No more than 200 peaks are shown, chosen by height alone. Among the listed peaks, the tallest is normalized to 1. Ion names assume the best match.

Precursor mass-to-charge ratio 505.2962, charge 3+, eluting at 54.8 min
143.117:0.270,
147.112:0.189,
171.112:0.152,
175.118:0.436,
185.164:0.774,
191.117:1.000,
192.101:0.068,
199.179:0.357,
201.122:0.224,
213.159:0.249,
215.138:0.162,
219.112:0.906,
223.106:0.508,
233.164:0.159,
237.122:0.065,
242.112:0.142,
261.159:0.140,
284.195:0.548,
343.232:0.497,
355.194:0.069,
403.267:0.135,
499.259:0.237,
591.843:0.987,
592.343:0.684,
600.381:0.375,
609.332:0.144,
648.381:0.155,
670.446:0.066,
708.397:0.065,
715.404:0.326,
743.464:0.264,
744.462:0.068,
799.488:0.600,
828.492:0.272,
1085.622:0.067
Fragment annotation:
- y1 +K, 147.112
- y3 +PV, 343.232
- y5 +TR, 600.381
- y6 +D, 715.404
- y7 +I, 828.492
- y10 +GSL, 1085.622
- y11(2+) +P, 591.843
- y12(2+) +L, 648.381
- b2 +AF, 219.112
- a2, 191.117
- internal SL, 201.122
- internal FL-28, 233.164
- internal PGS, 242.112
- internal FL, 261.159
- internal LPGS, 355.194
- y11(2+) iso1, 592.343
Proposed peptides: {"AFLPGSLIDTRPVK": "99%"}
Elemental formula: C70H116N18O19 | Calculated monoisotopic mass: 1512.8664 Da | Precursor mass error: +0.2 ppm | Cleavages seen: 8 of 13 | Precursor neutral mass: 1512.867 Da

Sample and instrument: Cleavage enzyme: trypsin. MS instrument: Q Exactive HF.